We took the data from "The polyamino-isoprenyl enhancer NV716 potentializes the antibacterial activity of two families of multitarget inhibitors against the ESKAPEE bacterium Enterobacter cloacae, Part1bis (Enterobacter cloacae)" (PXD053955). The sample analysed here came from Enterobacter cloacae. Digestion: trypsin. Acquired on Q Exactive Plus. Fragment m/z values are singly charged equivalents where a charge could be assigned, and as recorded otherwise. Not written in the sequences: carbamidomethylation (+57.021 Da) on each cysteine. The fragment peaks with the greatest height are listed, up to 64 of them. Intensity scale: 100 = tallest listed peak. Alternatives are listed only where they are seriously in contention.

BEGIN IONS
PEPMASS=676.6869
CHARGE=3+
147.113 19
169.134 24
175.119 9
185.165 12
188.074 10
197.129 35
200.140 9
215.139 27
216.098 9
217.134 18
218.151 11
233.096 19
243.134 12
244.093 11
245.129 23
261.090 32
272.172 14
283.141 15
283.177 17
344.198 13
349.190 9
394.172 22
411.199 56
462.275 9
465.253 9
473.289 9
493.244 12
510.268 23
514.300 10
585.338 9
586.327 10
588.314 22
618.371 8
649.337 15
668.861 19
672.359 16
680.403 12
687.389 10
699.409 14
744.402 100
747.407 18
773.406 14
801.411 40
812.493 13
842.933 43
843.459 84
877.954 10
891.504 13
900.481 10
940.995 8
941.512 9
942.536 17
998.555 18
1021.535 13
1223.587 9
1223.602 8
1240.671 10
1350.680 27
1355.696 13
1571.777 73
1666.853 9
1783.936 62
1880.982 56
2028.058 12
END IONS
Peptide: FPVISEDKDHIEGVLMAK - 99%
Modified residues: none
Calculated monoisotopic mass: 2027.0398 Da
Mass error: -0.4 ppm
Cleavages seen: 12 of 17
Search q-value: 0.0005
Protein match: Magnesium and cobalt efflux protein CorC (corC, A0A7H8UJ97)
Residues: 103-120
Species: Enterobacter cloacae
Measured neutral mass: 2027.039 Da
Assigned peaks: 843.46 y8-NH3 | 1571.78 y14 | 1783.94 y16 | 1880.98 y17 | 842.93 y15^2 | 245.13 b2 | 147.11 y1 | 747.41 y7 | 217.13 a2 | 344.20 b3 | 1355.70 y12 | 2028.06 precursor | 218.15 y2 | 1240.67 y11 | 200.14 y2-H2O | 349.19 y3 | 1666.85 y15-H2O | 462.28 y4 | 941.00 y17^2 | 618.37 y6